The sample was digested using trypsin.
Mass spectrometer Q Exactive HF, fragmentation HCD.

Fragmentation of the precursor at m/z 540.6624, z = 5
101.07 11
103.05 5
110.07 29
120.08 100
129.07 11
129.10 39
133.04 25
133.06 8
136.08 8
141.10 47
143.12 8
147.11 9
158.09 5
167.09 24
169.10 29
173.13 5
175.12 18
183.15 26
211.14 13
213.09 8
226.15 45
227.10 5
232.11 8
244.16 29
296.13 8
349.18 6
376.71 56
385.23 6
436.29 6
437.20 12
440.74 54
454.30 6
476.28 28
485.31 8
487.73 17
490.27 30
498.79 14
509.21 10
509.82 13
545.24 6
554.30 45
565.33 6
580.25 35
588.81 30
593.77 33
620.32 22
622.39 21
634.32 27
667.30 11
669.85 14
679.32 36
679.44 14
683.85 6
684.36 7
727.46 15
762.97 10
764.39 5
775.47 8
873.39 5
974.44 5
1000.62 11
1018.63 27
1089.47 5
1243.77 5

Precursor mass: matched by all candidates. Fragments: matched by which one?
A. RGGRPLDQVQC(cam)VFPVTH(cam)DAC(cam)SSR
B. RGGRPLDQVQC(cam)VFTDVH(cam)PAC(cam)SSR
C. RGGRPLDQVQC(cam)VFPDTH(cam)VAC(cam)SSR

Answer: C (RGGRPLDQVQC(cam)VFPDTH(cam)VAC(cam)SSR). Tally of matched b and y ions: 15 for A, 13 for B and 18 for C.

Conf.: 90%
Marked peaks: 120.08 [imm. F]; 376.71 [b7++]; 440.74 [b8++]; 554.30 [b10++]; 679.32 [y6+]; 580.25 [y5+]; 593.77 [y10++]; 490.27 [b9++]; 110.07 [imm. H]; 634.32 [b11++]; 183.15 [internal PL-CO]; 133.04 [imm. C(cam)]; 175.12 [y1+]; 487.73 [y8++]; 211.14 [internal PL]; 437.20 [y7++]; 667.30 [y11++]; 101.07 [imm. Q]; 509.21 [y4+]; 296.13 [internal TH(cam)]; 213.09 [internal PD]; 684.36 [b12++ isotope]; 545.24 [y9++]; 349.18 [y3+]; 683.85 [b12++]; 1089.47 [y9+]; 158.09 [y1-NH3+]; 974.44 [y8+]